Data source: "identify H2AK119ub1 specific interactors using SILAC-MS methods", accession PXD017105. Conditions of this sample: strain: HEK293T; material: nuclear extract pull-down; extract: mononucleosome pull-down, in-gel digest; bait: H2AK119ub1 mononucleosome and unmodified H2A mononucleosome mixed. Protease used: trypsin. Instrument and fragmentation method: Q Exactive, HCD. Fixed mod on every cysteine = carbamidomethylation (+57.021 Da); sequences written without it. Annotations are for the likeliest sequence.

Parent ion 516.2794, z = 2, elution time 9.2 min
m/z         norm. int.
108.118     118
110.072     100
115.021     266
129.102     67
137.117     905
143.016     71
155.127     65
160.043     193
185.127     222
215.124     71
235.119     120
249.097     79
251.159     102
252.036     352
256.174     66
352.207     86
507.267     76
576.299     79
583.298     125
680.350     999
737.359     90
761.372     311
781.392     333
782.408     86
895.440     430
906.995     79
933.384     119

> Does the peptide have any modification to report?
Modified: yes (a heavy SILAC label on K1 and a heavy SILAC label on R8).

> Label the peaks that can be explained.
185.127 → y1
583.298 → y4
680.350 → y5
781.392 → y6
895.440 → y7
251.159 → b2
352.207 → b3
235.119 → PH internal
110.072 → H immonium

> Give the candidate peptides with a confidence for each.
K[Label:13C(6)15N(2)]NTPHFNR[Label:13C(6)15N(4)] [99%]